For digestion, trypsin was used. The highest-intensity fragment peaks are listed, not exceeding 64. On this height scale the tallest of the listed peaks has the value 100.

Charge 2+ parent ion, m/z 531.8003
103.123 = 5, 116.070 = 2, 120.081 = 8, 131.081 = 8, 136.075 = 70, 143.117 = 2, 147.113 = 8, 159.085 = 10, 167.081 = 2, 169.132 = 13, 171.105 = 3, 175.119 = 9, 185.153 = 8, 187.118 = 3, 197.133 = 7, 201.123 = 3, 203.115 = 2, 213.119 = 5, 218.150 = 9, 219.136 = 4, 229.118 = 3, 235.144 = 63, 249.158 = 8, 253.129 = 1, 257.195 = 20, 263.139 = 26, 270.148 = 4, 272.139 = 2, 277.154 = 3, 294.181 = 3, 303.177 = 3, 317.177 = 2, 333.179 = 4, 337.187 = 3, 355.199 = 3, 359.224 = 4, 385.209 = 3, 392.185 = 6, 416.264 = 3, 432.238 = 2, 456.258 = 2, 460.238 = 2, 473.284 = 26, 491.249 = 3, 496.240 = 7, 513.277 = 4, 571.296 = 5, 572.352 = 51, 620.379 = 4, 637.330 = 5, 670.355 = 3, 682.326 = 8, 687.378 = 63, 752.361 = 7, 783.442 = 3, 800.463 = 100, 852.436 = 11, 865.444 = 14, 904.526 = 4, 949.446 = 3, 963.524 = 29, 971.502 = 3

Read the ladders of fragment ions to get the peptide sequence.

Precursor: m/z 531.8003; charge: 2+; neutral mass: 1061.586 Da.

y series read C-terminus first; origin at water plus a proton (19.018):
y1 175.119: +156.101 = R
y2 303.177: +128.058 = Q
y3 416.264: +113.087 = L/I
y4 473.284: +57.020 = G
y5 572.352: +99.068 = V
y6 687.378: +115.026 = D
y7 800.463: +113.085 = L/I
y8 963.524: +163.061 = Y
From: last y ion; to: whole peptide (MH+); difference: 99.07 = V

The b-ion series, read from the N-terminus, with a start of 1.007 (one proton):
b2 263.139: +262.132 = a gap consistent with V + Y
b4 491.249: +228.110 = a gap consistent with D + L/I, or E + V, or M + P

The spectrum is assigned to VYLDVGLQR, calculated mass 1061.587 Da. The ladders do not distinguish L from I.

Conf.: 0.99
Peak labels: 800.463: y7; 136.075: imm(Y); 235.144: a2; 687.378: y6; 572.352: y5; 963.524: y8; 473.284: y4; 263.139: b2; 175.119: y1; 249.158: internal-YL-CO; 229.118: internal-LD; 201.123: internal-LD-CO; 491.249: b4; 783.442: y7-NH3; 277.154: internal-YL; 416.264: y3; 670.355: y6-NH3; 385.209: internal-LDVG; 303.177: y2; 456.258: y4-NH3